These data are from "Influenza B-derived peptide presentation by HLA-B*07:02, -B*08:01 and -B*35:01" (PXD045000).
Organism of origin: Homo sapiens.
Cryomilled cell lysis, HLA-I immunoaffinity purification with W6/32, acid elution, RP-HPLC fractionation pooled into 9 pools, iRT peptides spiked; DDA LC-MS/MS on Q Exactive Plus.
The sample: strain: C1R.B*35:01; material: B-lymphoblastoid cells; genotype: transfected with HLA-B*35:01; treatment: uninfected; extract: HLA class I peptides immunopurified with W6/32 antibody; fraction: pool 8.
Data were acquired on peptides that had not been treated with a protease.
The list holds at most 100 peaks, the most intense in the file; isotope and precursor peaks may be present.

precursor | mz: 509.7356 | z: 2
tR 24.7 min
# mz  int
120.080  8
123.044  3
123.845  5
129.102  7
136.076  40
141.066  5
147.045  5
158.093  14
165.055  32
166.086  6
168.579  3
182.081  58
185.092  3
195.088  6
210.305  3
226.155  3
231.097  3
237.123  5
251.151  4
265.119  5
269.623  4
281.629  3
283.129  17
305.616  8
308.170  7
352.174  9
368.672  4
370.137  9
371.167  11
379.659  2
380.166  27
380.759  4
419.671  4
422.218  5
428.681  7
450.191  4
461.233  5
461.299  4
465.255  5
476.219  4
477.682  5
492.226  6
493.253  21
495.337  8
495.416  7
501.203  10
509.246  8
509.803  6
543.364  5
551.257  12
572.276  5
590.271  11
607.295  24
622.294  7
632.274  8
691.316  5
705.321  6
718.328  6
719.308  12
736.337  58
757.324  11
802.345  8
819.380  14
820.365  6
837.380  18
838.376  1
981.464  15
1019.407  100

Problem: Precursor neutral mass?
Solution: M = (m/z − 1.00728) × 2 = 1017.457 Da.

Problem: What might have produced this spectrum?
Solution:
#1 NAGHLNETY	0.99

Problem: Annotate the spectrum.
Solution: 136.076: imm(Y), 158.093: a2, 182.081: y1, 195.088: int GH, 231.097: int ET, 251.151: int HL, 265.119: y2-H2O, 283.129: y2, 308.170: int GHL, 352.174: a4, 368.672: b7++, 380.166: b4, 422.218: int GHLN, 465.255: a5, 493.253: b5, 590.271: b6-NH3, 607.295: b6, 718.328: b7-H2O, 719.308: b7-NH3, 736.337: b7, 819.380: b8-H2O, 820.365: b8-NH3, 837.380: b8

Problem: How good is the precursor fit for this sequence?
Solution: Against the calculated m/z of 509.7331, the error is +5.0 ppm.